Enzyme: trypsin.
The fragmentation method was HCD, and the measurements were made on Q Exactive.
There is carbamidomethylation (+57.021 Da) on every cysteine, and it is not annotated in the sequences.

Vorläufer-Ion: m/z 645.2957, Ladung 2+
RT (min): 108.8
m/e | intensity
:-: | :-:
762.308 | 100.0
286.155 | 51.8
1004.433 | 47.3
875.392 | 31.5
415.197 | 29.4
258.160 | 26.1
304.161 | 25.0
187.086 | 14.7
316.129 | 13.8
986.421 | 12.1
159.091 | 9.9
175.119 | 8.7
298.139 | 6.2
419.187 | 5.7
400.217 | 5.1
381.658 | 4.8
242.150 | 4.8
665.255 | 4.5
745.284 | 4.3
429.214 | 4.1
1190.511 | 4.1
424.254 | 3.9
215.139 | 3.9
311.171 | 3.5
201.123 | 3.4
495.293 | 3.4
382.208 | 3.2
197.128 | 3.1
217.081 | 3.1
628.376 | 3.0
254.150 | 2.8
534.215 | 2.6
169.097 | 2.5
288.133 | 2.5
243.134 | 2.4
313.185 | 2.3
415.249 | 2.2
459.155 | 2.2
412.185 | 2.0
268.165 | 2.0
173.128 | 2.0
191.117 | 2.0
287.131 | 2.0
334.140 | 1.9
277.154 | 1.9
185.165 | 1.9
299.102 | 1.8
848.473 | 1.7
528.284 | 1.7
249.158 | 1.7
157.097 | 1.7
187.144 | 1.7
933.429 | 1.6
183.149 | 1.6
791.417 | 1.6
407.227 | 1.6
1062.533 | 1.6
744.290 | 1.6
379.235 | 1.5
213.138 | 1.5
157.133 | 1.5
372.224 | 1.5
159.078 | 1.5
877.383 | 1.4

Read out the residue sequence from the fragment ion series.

Precursor at m/z 645.2957 and 2+, hence neutral mass 1288.577 Da.

Series: y; read from: C-terminus; start: water plus a proton (19.018):
y1 175.119: +156.101 = R
y2 304.161: +129.042 = E
y3 419.187: +115.026 = D
y4 534.215: +115.028 = D
y5 665.255: +131.040 = M
y6 762.308: +97.053 = P
y7 875.392: +113.084 = L/I
y8 1004.433: +129.041 = E
y9 1190.511: +186.078 = W
From the final y ion to the full peptide (MH+): 99.07 = V

Beginning at a proton (1.007), read the b ions from the N-terminus:
b2 286.155: +285.148 = tentatively E + R, or V + W, order unknown
b3 415.197: +129.042 = E
b4 528.284: +113.087 = L/I
b 986.421: +458.137 = a gap, left open
Taking water and the last b ion from MH+ leaves 285.15 = tentatively E + R, or V + W, order unknown

Sequence matched: VWELPMDDER (theoretical mass 1288.576 Da). Telling L from I takes more than these masses.

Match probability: 99%
What each peak is: 159.091 W immonium | 175.119 y1 | 215.139 internal-EL-CO | 243.134 internal-EL | 258.160 a2 | 286.155 b2 | 287.131 y2-NH3 | 288.133 internal-WE-CO | 304.161 y2 | 316.129 internal-WE | 381.658 y6 2+ | 415.197 b3 | 419.187 y3 | 429.214 internal-WEL | 459.155 internal-PMDD | 528.284 b4 | 534.215 y4 | 665.255 y5 | 745.284 y6-NH3 | 762.308 y6 | 875.392 y7 | 986.421 b8 | 1004.433 y8 | 1190.511 y9